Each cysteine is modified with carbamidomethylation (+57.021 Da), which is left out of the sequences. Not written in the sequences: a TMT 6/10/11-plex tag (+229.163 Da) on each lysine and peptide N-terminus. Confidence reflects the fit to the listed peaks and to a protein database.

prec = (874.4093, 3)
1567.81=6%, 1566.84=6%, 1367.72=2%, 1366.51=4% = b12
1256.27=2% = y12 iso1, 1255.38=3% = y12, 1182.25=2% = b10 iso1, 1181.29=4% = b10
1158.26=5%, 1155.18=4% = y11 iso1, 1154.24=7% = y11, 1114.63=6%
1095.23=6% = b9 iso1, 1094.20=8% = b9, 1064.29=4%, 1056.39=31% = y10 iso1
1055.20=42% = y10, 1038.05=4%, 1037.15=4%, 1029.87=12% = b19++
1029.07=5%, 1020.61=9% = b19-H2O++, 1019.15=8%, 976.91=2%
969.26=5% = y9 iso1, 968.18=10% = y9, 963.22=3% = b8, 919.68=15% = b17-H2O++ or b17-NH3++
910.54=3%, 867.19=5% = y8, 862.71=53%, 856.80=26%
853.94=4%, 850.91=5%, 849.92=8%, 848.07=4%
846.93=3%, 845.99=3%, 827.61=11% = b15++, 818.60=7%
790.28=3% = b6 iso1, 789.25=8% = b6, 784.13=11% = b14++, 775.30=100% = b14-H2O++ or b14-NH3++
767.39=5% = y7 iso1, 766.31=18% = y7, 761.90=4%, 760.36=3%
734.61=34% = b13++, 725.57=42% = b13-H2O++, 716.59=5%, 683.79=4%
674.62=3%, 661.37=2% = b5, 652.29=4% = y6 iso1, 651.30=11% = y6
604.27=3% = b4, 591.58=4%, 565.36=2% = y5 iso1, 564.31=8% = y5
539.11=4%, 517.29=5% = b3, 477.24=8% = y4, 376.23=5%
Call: SSLSGQSSMSGQTVSTTDSSTSNR [near certain, 99%]
PTMs: only the fixed ones | Calculated monoisotopic mass: 2620.2085 Da | Bonds covered: 16 of 23 | Source protein: SAM and SH3 domain-containing protein 1 (SASH1, O94885) | Position in protein: 513-536 | Organism: Homo sapiens | Neutral mass: 2620.206 Da

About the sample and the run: The origin of the sample is Homo sapiens. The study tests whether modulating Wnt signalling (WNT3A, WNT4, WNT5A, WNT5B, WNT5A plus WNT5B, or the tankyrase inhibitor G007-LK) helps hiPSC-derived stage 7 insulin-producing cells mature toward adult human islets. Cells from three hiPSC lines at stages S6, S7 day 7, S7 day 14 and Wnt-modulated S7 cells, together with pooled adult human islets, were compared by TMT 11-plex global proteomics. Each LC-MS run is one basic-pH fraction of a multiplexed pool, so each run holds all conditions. Conditions of this sample: run type: fraction series; material: hiPSC-derived pancreatic endocrine cells and adult pancreatic islets (mixed in TMT pool); extract: basic pH reversed-phase peptide fraction. Digestion was done with trypsin. Spectra were recorded on Orbitrap Fusion using CID fragmentation. Expect fragment mass errors of up to 0.5 m/z.